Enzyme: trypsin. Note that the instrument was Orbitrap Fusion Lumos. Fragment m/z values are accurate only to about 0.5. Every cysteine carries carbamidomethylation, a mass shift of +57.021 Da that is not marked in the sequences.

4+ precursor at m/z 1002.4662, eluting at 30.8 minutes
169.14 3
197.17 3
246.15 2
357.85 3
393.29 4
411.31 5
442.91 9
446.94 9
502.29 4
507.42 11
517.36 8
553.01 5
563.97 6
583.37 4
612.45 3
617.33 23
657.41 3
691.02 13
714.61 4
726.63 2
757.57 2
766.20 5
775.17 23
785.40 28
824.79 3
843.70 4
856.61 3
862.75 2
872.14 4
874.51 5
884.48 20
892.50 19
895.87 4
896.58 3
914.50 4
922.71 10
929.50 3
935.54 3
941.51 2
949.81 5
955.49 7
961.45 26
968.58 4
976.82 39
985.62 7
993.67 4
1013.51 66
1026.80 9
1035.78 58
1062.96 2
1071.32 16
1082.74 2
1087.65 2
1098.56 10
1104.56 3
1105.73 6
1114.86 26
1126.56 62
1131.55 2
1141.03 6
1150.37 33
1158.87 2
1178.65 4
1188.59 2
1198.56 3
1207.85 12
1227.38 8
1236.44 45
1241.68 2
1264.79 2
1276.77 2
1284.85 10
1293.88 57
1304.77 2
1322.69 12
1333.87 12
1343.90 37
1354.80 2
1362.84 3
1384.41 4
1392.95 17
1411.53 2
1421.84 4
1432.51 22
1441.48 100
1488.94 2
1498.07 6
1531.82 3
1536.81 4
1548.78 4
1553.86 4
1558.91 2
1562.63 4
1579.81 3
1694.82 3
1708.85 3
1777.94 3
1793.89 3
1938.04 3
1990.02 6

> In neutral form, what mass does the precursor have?
First m/z − 1.00728, then × 4: 4005.836 Da.

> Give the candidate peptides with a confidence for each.
DRDDDPAVELPVVDGDASAPETGHPPLHPDYPDRGER (confident)

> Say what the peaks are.
m/z 1441.48: y(27)(2+)
m/z 1013.51: b(9)
m/z 1126.56: b(10)
m/z 1035.78: y(18)(2+)
m/z 1293.88: y(24)(2+)
m/z 1236.44: y(23)(2+)
m/z 1150.37: y(21)(2+)
m/z 785.40: b(7)
m/z 1114.86: y(20)(2+)
m/z 961.45: y(27)(3+)
m/z 617.33: b(5)
m/z 775.17: y(13)(2+)
m/z 1432.51: y(27)-H2O(2+)
m/z 884.48: b(8)
m/z 892.50: y(7)
m/z 1392.95: y(26)(2+)
m/z 1071.32: y(19)(2+)
m/z 691.02: y(18)(3+)
m/z 1207.85: y(22)(2+) or y(34)(3+)
m/z 1322.69: b(12)
m/z 507.42: b(9)(2+)
m/z 1098.56: a(10) or y(31)(3+)
m/z 1284.85: y(24)-H2O(2+)
m/z 922.71: y(16)(2+)
m/z 442.91: b(8)(2+)
m/z 1026.80: y(18)-H2O(2+)
m/z 446.94: y(7)(2+)
m/z 517.36: y(4)
m/z 1227.38: y(23)-H2O(2+)
m/z 563.97: b(10)(2+)
m/z 553.01: y(9)(2+)
m/z 874.51: y(7)-H2O
m/z 1421.84: b(13)
m/z 1536.81: b(14)
m/z 872.14: y(15)(2+)
m/z 1548.78: y(13)
m/z 393.29: b(7)(2+)
m/z 502.29: b(4)
m/z 357.85: b(6)(2+)
m/z 1531.82: y(13)-NH3
m/z 1104.56: y(9)
m/z 1938.04: b(19)
m/z 1708.85: b(16)
m/z 1082.74: b(21)(2+)
m/z 726.63: y(12)(2+)
m/z 1354.80: y(11)
m/z 1304.77: b(12)-H2O
m/z 1241.68: y(10)

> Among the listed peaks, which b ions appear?
b4, b5, b6, b7, b8, b9, b10, b12, b13, b14, b16, b19 and b21.